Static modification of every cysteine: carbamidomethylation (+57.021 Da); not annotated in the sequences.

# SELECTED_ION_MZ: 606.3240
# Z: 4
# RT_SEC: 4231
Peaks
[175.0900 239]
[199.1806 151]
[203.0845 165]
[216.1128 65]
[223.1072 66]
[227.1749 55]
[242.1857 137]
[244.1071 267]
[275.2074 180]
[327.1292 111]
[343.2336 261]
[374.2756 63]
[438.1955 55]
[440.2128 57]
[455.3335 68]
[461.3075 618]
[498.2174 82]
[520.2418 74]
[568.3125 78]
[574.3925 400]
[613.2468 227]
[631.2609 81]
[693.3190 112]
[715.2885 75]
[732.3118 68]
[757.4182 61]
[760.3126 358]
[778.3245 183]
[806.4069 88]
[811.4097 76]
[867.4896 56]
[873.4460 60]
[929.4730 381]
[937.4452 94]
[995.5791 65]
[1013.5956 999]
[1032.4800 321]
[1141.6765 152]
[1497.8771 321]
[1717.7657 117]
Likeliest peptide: EEKEDFFGWLKPDNLLSVKK
Estimated confidence: strong
Error: +3.7 ppm | Intensity explained: 63% | Bonds covered: 8 of 19 | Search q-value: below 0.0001 | Taxon: Sordaria macrospora | Residues the ladder does not order: E1-D5, G8-K11, P12-L15
Assignments: 275.2074: y(2), 374.2756: y(3), 461.3075: y(4), 574.3925: y(5), 1013.5956: y(9), 1497.8771: y(13), 631.2609: b(5), 778.3245: b(6), 995.5791: y(9)-H2O, 498.2174: b(4)-H2O, 613.2468: b(5)-H2O, 760.3126: b(6)-H2O, 199.1806: internal-LL-CO, 216.1128: internal-GW-CO, 227.1749: internal-LL, 242.1857: internal-LK, 244.1071: internal-GW, 327.1292: internal-PDN, 440.2128: internal-PDNL, 520.2418: internal-KEDF

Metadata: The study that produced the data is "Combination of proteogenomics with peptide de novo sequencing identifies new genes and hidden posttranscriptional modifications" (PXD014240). The specimen is from Sordaria macrospora. Sample conditions: strain: R19027 (wild type); genotype: wild type; genome: PRJNA391581; material: mycelium; time: 7 days; medium: BMM liquid medium; method: trypsin digestion, pH 8. enzyme=trypsin.